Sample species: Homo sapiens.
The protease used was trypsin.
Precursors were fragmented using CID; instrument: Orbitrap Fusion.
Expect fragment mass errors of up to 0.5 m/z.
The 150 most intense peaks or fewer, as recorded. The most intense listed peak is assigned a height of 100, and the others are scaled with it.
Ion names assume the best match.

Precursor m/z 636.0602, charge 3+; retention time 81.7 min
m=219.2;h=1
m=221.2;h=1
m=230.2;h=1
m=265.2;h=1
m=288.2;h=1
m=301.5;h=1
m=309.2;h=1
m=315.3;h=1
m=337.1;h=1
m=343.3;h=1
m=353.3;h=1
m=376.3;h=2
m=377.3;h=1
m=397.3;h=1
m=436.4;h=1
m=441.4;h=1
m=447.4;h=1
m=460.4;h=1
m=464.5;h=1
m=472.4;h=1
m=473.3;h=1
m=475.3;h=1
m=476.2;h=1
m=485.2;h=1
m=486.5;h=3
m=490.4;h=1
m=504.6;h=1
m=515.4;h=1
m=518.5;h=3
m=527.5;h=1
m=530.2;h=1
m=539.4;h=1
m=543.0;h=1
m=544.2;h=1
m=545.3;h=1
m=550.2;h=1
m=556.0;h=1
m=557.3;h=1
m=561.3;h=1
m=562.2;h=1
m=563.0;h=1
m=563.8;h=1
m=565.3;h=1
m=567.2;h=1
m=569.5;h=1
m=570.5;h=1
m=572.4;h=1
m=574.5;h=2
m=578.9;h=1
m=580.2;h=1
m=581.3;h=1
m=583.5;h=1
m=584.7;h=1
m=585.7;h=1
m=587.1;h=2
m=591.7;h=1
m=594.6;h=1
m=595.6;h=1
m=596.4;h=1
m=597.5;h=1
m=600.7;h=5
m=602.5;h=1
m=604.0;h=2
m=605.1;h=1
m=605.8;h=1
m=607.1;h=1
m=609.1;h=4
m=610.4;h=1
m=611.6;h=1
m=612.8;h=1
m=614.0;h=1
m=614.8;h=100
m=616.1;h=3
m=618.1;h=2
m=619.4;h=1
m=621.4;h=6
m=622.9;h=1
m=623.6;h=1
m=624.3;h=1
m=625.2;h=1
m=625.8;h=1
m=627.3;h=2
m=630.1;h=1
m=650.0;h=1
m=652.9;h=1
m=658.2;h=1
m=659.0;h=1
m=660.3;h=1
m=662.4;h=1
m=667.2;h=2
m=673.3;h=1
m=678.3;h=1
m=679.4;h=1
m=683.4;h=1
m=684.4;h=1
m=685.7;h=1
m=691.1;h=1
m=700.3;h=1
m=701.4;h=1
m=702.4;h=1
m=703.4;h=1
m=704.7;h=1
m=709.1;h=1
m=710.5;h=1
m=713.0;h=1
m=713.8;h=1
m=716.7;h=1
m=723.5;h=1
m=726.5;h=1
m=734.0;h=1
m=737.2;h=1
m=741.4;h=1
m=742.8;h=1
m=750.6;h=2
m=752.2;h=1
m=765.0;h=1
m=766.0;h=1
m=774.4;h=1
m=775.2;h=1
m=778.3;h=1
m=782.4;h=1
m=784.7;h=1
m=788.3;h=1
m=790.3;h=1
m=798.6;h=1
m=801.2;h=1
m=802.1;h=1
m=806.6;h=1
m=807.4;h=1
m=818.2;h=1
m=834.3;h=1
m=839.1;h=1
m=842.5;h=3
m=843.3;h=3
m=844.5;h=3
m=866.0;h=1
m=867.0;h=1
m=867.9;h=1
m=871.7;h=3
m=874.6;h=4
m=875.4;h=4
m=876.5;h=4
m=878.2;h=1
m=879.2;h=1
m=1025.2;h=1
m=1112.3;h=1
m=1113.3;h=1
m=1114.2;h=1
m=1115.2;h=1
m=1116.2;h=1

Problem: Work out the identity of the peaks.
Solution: y6 (871.7), y7++ +K(tmt) (614.8), b5++ (518.5), b8++ +PAE (667.2)

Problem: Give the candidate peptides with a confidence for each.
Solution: (tmt)-LM(ox)TSK(tmt)PAEVVK(tmt) (confidence 0.99)

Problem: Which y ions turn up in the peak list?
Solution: y6 and y7.